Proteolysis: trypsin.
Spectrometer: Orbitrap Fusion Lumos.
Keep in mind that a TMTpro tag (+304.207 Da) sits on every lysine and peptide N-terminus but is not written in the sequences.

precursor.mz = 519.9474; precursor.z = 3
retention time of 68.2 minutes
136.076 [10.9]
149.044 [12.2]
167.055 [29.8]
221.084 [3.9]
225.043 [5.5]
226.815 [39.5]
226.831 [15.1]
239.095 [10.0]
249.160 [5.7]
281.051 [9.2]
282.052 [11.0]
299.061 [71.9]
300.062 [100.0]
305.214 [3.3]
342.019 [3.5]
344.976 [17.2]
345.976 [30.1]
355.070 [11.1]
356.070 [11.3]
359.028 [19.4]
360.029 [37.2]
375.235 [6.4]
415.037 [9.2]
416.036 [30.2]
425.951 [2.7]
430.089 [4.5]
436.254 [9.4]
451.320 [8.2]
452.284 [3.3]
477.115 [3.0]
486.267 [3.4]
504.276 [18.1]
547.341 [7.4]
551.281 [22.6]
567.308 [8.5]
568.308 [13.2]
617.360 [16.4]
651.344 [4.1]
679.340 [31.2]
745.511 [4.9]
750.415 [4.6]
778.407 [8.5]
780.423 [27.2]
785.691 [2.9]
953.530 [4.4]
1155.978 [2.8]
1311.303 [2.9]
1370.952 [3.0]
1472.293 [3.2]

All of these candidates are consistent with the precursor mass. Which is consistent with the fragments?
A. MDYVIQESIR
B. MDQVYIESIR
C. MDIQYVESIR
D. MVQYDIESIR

B, namely MDQVYIESIR.

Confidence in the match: 0.95
What each peak is: 375.235: y3, 504.276: y4, 617.360: y5, 780.423: y6, 436.254: b1, 551.281: b2, 679.340: b3, 778.407: b4, 486.267: y4-H2O, 651.344: a3, 750.415: a4, 136.076: imm. Y, 305.214: intact tag